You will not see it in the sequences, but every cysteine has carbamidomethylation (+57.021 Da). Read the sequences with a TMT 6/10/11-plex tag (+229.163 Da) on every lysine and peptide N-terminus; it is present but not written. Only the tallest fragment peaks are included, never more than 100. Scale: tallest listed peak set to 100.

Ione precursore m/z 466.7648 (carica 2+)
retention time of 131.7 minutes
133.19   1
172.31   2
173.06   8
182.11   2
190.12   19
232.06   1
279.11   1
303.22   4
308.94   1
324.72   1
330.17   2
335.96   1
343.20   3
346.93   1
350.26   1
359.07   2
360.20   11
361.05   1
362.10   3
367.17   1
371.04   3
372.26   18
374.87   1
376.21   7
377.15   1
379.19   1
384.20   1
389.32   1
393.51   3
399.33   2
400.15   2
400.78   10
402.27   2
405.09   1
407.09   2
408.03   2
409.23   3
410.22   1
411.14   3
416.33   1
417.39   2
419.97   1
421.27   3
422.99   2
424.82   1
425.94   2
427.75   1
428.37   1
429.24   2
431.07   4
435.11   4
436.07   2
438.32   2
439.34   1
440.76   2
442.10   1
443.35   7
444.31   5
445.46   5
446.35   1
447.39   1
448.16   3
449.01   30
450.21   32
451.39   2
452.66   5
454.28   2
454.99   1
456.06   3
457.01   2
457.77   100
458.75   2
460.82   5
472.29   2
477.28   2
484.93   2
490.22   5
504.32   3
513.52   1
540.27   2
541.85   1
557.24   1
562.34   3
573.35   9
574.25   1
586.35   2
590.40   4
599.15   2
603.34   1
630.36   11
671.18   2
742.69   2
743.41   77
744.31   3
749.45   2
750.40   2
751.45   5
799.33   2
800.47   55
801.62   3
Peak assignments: 190.12 = y(2) +GN, 303.22 = y(3) +L, 360.20 = y(4) +G, 472.29 = b(2) +EL, 573.35 = b(3) +T, 630.36 = b(4) +G, 743.41 = b(5) +L, 800.47 = b(6) +G, 173.06 = y(2)-NH3, 343.20 = y(4)-NH3, 457.77 = precursor-H2O++, 361.05 = y(4) M+1, 574.25 = b(3) M+1, 744.31 = b(5) M+1, 801.62 = b(6) M+1
Call: ELTGLGN
Assignment confidence: almost certain, 99%
Modifications: only the fixed ones
Elemental formula: C37[13C]4H70N9[15N]O14
Calculated monoisotopic mass: 931.5178 Da
Error: -2.9 ppm
Share of listed intensity explained: 53%
Backbone bonds with an ion: 5 of 6
Protein: Very long-chain specific acyl-CoA dehydrogenase, mitochondrial (Acadvl, P45953)
Protein positions: 483-489
Specificity: one end was not made by the enzyme

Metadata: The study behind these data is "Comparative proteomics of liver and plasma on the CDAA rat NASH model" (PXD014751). The specimen is from Rattus norvegicus. Conditions of this sample: strain: Han Wistar (RjHan:WI); time: 12 weeks on diet; diet: CDAA and CSAA animals mixed in one TMT plex. Protease: trypsin. Instrument: Orbitrap Fusion Lumos, CID. Fragments were measured at unit resolution, so match them within 0.5 m/z.